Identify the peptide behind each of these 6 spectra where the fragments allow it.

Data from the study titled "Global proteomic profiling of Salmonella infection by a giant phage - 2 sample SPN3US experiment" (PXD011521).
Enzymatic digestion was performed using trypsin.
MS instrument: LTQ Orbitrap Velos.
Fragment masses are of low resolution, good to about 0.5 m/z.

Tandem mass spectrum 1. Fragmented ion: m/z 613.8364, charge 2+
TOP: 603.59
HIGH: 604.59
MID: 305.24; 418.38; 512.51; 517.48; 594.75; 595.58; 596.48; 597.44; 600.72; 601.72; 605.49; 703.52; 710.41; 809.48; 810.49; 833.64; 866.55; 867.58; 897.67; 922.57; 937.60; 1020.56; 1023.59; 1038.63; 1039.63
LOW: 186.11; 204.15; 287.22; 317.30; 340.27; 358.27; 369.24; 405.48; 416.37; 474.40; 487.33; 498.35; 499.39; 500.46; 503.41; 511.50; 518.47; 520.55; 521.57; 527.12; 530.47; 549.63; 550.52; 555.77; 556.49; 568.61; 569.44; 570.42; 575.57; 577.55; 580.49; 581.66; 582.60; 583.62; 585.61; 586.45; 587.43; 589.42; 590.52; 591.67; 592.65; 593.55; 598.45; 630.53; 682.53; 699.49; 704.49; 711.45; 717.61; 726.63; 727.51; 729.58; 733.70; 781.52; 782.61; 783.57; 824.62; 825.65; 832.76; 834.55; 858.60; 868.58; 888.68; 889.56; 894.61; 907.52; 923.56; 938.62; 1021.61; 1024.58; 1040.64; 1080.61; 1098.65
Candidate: RDD(-18.01)EVIVLTGK
Estimated confidence: 50%
Other possibilities: RD(-18.01)DEVIVLTGK (confidence 40%)
Fragment annotation (best match): y_2 = 204.15, y_3-H2O = 287.22, y_3 = 305.24, b_3 = 369.24, y_4 = 418.38, b_4 = 498.35, y_5 = 517.48, y_5 isotope = 518.47, y_6 = 630.53, b_6 = 710.41, a_7 = 781.52, b_7 = 809.48, b_7 isotope = 810.49, y_8 = 858.60, b_8 = 922.57, b_8 isotope = 923.56, y_9-H2O = 937.60, b_9 = 1023.59, b_9 isotope = 1024.58, b_10 = 1080.61

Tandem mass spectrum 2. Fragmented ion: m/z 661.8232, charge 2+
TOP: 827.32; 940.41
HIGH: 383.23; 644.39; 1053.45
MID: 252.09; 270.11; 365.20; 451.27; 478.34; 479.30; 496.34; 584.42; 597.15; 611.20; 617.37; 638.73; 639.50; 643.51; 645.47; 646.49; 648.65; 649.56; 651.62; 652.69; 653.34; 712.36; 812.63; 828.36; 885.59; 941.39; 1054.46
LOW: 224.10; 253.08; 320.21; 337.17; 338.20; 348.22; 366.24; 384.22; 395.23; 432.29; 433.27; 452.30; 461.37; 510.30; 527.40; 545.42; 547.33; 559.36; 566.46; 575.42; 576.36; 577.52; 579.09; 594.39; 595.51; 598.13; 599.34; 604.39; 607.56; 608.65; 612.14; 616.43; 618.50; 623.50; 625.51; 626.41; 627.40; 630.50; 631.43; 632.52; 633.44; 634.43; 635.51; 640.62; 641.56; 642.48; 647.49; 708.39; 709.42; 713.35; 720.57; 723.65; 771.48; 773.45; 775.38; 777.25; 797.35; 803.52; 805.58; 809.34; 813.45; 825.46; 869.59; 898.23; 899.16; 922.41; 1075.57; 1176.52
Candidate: (+42.01)-INLLDDSDFTK
Estimated confidence: 30%
Other possibilities: none close
Fragment annotation: b_2-H2O = 252.09, b_2 = 270.11, b_3-H2O = 365.20, b_3 = 383.23, b_3 isotope = 384.22, y_3 = 395.23, b_4-H2O = 478.34, b_4-NH3 = 479.30, b_4 = 496.34, y_4 = 510.30, b_5-NH3 = 594.39, y_5 = 597.15, y_5 isotope = 598.13, b_5 = 611.20, b_5 isotope = 612.14, precursor-H2O++ = 652.69, b_6-H2O = 708.39, b_6-NH3 = 709.42, y_6 = 712.36, y_6 isotope = 713.35, y_7-H2O = 809.34, y_7 = 827.32, y_7 isotope = 828.36, y_8-H2O = 922.41, y_8 = 940.41, y_8 isotope = 941.39, y_9 = 1053.45, y_9 isotope = 1054.46, b_9 = 1075.57, b_10 = 1176.52

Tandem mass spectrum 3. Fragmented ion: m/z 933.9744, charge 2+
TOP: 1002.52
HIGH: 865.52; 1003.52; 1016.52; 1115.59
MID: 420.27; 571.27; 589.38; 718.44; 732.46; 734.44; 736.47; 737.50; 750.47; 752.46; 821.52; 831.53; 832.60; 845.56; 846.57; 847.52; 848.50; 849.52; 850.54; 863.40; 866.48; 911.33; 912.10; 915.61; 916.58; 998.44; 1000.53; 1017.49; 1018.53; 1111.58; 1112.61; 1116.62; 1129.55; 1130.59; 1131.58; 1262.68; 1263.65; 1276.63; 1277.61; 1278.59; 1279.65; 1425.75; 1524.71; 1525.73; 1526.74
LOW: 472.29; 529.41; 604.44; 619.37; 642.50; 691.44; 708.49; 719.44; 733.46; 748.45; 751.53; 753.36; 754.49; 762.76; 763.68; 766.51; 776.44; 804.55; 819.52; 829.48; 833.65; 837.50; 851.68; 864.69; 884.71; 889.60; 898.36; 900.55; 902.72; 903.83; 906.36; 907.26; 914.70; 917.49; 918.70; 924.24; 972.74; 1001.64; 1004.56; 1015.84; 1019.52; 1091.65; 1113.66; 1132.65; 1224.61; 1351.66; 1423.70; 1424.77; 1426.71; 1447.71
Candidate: ALGVTFFLP(+15.99)EGDAISASR
Estimated confidence: 70%
Other possibilities: none close
Fragment annotation: y_4 = 420.27, b_6-H2O = 571.27, b_6 = 589.38, y_6 = 604.44, a_7 = 708.49, b_7-H2O = 718.44, b_7 = 736.47, b_7 isotope = 737.50, y_8 = 776.44, a_8 = 821.52, b_8-H2O = 831.53, b_8-H2O isotope = 832.60, b_8 = 849.52, b_8 isotope = 850.54, y_10-H2O = 1000.53, y_10-H2O isotope = 1001.64, y_10 = 1018.53, y_10 isotope = 1019.52, b_10 = 1091.65, y_11 = 1131.58, y_11 isotope = 1132.65, y_12 = 1278.59, y_12 isotope = 1279.65, y_13 = 1425.75, y_13 isotope = 1426.71, b_14 = 1447.71, y_14 = 1526.74

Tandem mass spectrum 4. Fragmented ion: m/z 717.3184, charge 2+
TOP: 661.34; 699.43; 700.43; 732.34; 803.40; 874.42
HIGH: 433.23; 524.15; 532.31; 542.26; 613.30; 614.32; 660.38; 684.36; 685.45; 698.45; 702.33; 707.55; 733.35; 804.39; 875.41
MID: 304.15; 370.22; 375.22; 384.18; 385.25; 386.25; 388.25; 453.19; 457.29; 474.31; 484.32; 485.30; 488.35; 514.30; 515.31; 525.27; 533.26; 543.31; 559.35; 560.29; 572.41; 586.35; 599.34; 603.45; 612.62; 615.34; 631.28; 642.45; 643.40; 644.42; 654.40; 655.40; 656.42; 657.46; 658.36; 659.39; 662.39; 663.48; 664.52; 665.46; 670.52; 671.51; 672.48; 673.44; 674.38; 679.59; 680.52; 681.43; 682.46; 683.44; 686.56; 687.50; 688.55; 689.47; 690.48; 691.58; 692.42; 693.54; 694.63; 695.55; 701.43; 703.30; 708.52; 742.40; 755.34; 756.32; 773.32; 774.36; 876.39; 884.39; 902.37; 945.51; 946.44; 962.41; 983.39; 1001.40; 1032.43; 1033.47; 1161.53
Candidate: E(+14.02)EESAAAAEVEER
Estimated confidence: 35%
Other possibilities: EE(+14.02)ESAAAAEVEER (confidence 35%); EEE(+14.02)SAAAAEVEER (confidence 15%)
Fragment annotation (best match): y_2 = 304.15, b_3-H2O = 384.18, y_3 = 433.23, y_4-H2O = 514.30, y_4 = 532.31, y_4 isotope = 533.26, b_5-H2O = 542.26, b_5-H2O isotope = 543.31, b_5 = 560.29, y_11-H2O++ = 572.41, b_6-H2O = 613.30, b_6 = 631.28, y_5 = 661.34, y_5 isotope = 662.39, b_7 = 702.33, b_7 isotope = 703.30, y_6 = 732.34, y_6 isotope = 733.35, b_8-H2O = 755.34, b_8-H2O isotope = 756.32, b_8 = 773.32, y_7 = 803.40, y_7 isotope = 804.39, y_8 = 874.42, y_8 isotope = 875.41, b_9-H2O = 884.39, b_9 = 902.37, y_9 = 945.51, y_9 isotope = 946.44, b_10 = 1001.40, y_10 = 1032.43, y_10 isotope = 1033.47, y_11 = 1161.53

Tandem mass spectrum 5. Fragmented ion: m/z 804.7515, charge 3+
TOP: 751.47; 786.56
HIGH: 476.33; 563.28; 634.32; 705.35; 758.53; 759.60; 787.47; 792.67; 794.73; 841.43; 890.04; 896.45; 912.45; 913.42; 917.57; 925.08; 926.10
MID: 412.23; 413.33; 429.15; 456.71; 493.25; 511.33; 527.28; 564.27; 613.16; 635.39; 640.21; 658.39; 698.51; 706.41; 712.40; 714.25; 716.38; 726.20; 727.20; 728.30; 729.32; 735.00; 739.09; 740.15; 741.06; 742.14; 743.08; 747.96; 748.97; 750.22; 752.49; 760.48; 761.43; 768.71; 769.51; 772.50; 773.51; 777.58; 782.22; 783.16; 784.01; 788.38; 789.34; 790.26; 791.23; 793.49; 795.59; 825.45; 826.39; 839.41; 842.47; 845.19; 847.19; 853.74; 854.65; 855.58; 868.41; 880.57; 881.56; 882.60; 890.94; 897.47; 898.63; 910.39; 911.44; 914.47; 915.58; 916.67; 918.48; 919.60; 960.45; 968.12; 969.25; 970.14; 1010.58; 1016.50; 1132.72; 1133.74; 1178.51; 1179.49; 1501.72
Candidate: H(+15.99)IYAQVIAPNGSEVLVAASTVEK
Estimated confidence: 15%
Other possibilities: HIYAQVIAP(+15.99)NGSEVLVAASTVEK (confidence 15%)
Fragment annotation (best match): b_8++ = 456.71, y_4 = 476.33, y_5 = 563.28, y_5 isotope = 564.27, y_6 = 634.32, y_6 isotope = 635.39, y_7 = 705.35, y_7 isotope = 706.41, b_6 = 728.30, b_6 isotope = 729.32, y_16++ = 786.56, b_7 = 841.43, b_7 isotope = 842.47, b_16++ = 854.65, b_17++ = 890.04, b_8 = 912.45, b_8 isotope = 913.42, y_9 = 917.57, y_9 isotope = 918.48, b_19++ = 969.25, y_10 = 1016.50, b_22++ = 1133.74

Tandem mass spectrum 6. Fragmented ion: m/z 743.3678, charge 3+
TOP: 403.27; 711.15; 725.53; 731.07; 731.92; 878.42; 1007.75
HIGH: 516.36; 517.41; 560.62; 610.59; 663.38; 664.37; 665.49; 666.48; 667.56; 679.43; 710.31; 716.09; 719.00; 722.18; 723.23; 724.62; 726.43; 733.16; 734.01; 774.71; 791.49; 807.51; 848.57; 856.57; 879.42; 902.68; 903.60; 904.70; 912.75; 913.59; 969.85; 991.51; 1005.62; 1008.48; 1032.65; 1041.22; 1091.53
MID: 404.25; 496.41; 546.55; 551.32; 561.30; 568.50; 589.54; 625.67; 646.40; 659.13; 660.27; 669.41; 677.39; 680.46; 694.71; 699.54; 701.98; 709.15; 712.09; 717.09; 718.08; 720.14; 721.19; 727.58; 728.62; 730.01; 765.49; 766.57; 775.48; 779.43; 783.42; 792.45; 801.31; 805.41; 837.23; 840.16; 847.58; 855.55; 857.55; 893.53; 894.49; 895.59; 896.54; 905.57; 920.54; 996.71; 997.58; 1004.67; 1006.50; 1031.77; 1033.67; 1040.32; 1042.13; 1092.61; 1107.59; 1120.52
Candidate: NTKAKFVM(+15.99)ANGGNSLPC(+57.02)AMAK via the M+2 peak
Estimated confidence: 25%
Other possibilities: NTKAKFVMAN(+0.98)GGNSLPC(+57.02)AM(+15.99)AK via the M+1 peak (confidence 10%); NTKAKFVMANGGNSLPC(+57.02)AM(+15.99)AK via the M+2 peak (confidence 10%); NTKAKFVMANGGNSIPC(+57.02)AM(+15.99)AK via the M+2 peak (confidence 10%)
Fragment annotation (best match): b_10++ = 561.30, y_6 = 677.39, b_14++ = 719.00, y_9 = 991.51